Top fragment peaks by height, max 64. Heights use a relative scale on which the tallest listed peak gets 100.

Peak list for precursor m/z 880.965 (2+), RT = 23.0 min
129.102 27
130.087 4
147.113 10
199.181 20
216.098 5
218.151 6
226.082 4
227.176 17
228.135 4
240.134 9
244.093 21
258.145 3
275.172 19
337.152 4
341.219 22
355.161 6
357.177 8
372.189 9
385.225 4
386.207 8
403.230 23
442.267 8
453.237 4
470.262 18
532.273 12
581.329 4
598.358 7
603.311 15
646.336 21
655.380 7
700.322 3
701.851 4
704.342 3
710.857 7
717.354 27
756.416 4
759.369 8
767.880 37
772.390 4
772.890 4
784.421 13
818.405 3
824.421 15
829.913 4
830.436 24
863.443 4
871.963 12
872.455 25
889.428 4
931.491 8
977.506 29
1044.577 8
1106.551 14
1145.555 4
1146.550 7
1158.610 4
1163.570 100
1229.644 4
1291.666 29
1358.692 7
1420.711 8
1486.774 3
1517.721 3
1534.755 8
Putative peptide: LLNEKGEFLNAEQGAK [high]
Formula: C77H125N21O26
Calculated mass: 1759.9105 Da
Explained intensity: 94%
Bond coverage: 15 of 15
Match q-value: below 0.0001
Protein match: Phosphoglucosamine mutase (Celly_2816, F0RBI3)
Residues: 117-132
Neutral mass: 1759.915 Da
Peak annotations: 129.102 (y1-H2O), 130.087 (y1-NH3), 147.113 (y1), 199.181 (a2), 216.098 (internal-NE-CO), 218.151 (y2), 226.082 (internal-NE-H2O), 227.176 (b2), 228.135 (internal-LN), 244.093 (internal-NE), 258.145 (y3-NH3), 275.172 (y3), 341.219 (b3), 357.177 (internal-LNE), 372.189 (internal-NEK), 386.207 (y4-NH3), 403.230 (y4), 442.267 (a4), 453.237 (b4-NH3), 470.262 (b4), 532.273 (y5), 581.329 (b5-NH3), 598.358 (b5), 603.311 (y6), 646.336 (y12^2), 655.380 (b6), 700.322 (y7-NH3), 701.851 (y13-H2O^2), 710.857 (y13^2), 717.354 (y7), 759.369 (y14-NH3^2), 767.880 (y14^2), 772.390 (b14^2), 772.890 (b14^2 iso1), 784.421 (b7), 824.421 (y15^2), 830.436 (y8), 871.963 (parent-H2O^2), 872.455 (parent-NH3^2), 931.491 (b8), 977.506 (y9), 1044.577 (b9), 1106.551 (y10), 1145.555 (y11-H2O), 1146.550 (y11-NH3), 1158.610 (b10), 1163.570 (y11), 1229.644 (b11), 1291.666 (y12), 1358.692 (b12), 1420.711 (y13), 1517.721 (y14-NH3), 1534.755 (y14)

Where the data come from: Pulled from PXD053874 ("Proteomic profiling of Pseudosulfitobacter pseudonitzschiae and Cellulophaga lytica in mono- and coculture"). Species listed for the study: Cellulophaga lytica and Pseudosulfitobacter pseudonitzschiae. Sample details: material: cells from agar colonies; medium: RMAR agar (1.2% agar). The protein sample was treated with trypsin for digestion. Tandem mass spectra were obtained on Orbitrap Exploris 480 by means of HCD fragmentation.